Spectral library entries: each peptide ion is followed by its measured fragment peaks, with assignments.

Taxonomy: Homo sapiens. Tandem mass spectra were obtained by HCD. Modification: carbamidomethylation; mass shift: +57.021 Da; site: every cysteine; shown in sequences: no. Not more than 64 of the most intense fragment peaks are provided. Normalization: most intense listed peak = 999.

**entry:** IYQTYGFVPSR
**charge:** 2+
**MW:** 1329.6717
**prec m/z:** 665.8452
#m/z,int,assignment
110.072,36,
120.081,55,immonium F
129.103,84,
130.087,31,
136.076,673,immonium Y
147.113,43,
175.120,132,y1
181.097,36,
183.150,42,
185.092,32,internal-PS
185.165,73,
212.102,57,internal-QT-H2O
213.160,42,
216.100,39,
223.107,35,
225.042,39,
230.114,63,internal-QT
239.095,62,
249.161,629,a2
255.019,36,
277.156,196,b2
284.011,46,
292.131,135,internal-YQ
294.952,40,
306.993,39,
313.024,73,
342.178,157,y3-NH3
349.202,41,
355.072,212,
359.030,521,
359.205,714,y3
360.200,40,
375.166,68,
382.202,34,
395.208,38,
395.701,40,
405.215,157,b3
415.737,173,
419.749,43,
429.093,160,
433.175,54,
458.274,307,y4
488.252,56,b4-H2O
518.766,240,y9-H2O++
565.294,40,
584.256,43,
605.344,209,y5
620.328,63,
624.302,46,
662.364,999,y6
675.374,50,
689.790,47,
789.402,49,
818.388,191,
825.430,719,y7
830.469,392,
862.131,45,
902.475,53,
908.458,55,y8-H2O
926.477,978,y8
1037.516,211,y9-NH3
1054.538,454,y9
1059.563,69,
1217.611,145,y10
//
Chance of being right: 99%

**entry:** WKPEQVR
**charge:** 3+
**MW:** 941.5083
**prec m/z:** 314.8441
#m/z,int,assignment
110.072,19,
115.055,21,
117.058,14,
129.103,99,
130.066,53,
132.081,245,
139.087,51,
142.066,16,
158.061,69,
158.093,24,b2++
159.092,140,immonium W
167.082,51,
170.061,999,
175.119,102,y1
184.108,14,
199.108,27,internal-PE-CO
209.129,25,
226.156,44,internal-KP
227.103,21,internal-PE
239.626,21,
244.166,21,
248.631,13,
251.151,12,
257.162,15,y2-NH3
265.083,46,
270.161,30,
274.188,107,y2
284.010,24,
297.157,15,
298.156,35,b2-NH3
303.165,15,
303.494,43,
305.670,17,y5-H2O++
306.162,33,y5-NH3++
309.168,112,precursor-NH3+++
319.668,18,
337.189,12,
355.162,22,internal-PEQ
361.204,14,
361.700,13,
367.211,22,
368.195,15,
369.719,21,y6-H2O++
370.210,158,y6-NH3++
376.209,55,
378.723,296,y6++
384.238,12,a3
385.220,96,y3-NH3
397.713,27,
402.247,165,y3
409.187,10,
454.230,11,internal-PEQV
496.252,34,
513.280,56,y4-H2O
514.270,28,
531.290,130,y4
592.322,18,
610.331,15,y5-H2O
611.317,70,y5-NH3
628.343,642,y5
//
Chance of being right: 99%

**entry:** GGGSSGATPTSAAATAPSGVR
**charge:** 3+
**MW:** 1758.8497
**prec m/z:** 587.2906
#m/z,int,assignment
110.071,44,
129.102,78,
145.097,21,internal-AT-CO
147.113,28,
173.092,38,internal-AT
175.119,35,y1
181.097,18,
197.128,22,
213.994,20,
214.082,21,
226.118,31,
241.094,21,b4-H2O
255.020,21,
258.149,225,y5++
259.103,39,b4
268.128,21,
274.014,27,
276.155,91,
283.102,19,
284.010,34,
293.668,25,y6++
310.114,25,
313.185,20,
328.127,27,b5-H2O
357.175,25,internal-PTSA
391.069,23,
403.676,28,
412.680,49,
418.241,92,y4
438.171,21,
441.198,117,
448.199,25,
454.982,49,
455.967,35,
456.187,33,b7-H2O
457.202,75,
472.276,572,
496.996,46,
498.268,46,y5-NH3
501.728,43,
515.293,999,y5
539.217,31,
557.230,81,b8-H2O
569.293,188,
575.239,34,b8
582.295,41,
584.309,107,y13-H2O++
647.326,24,
687.375,365,y7
737.129,25,
740.407,41,y8-H2O
758.413,248,y8
811.442,36,y9-H2O
825.652,24,
829.451,102,y9
842.363,39,b11-H2O
860.373,39,b11
900.485,38,y10
913.397,30,b12-H2O
931.416,127,b12
985.452,32,
1002.463,38,
1056.458,25,
1070.573,30,
//
Chance of being right: 99%

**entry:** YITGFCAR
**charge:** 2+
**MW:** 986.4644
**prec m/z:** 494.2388
#m/z,int,assignment
101.071,25,
102.055,16,
110.071,52,
112.087,17,immonium R-NH3
119.049,22,
120.081,155,immonium F
127.086,20,
129.102,118,
130.086,27,
131.081,23,internal-TG-CO
133.043,26,immonium C(cam)
136.075,999,immonium Y
143.118,42,
147.112,44,
157.133,23,
158.092,38,y1-NH3
159.076,18,internal-TG
173.128,18,
175.118,183,y1
185.092,21,
185.164,14,
187.107,133,
187.143,89,internal-IT-CO
197.128,22,internal-IT-H2O
199.143,18,
199.180,17,
201.124,17,
204.137,31,
215.102,52,
215.138,44,internal-IT
232.074,23,internal-CA
235.144,16,
244.165,24,
246.157,31,y2
249.159,698,a2
254.149,18,
262.149,17,
277.155,63,b2
294.180,17,
298.139,60,
306.144,18,internal-TGF
308.106,16,internal-FC
316.151,34,
324.118,10,
342.177,20,
359.203,21,
389.160,48,y3-NH3
406.185,65,y3
446.235,69,
553.253,65,y4
559.318,137,
602.301,17,
610.275,174,y5
612.409,21,
644.409,25,
667.298,54,
672.400,39,
693.314,15,y6-H2O
694.298,33,y6-NH3
700.382,18,
711.322,819,y6
721.303,48,
773.451,54,
824.400,50,y7
//
Chance of being right: 99%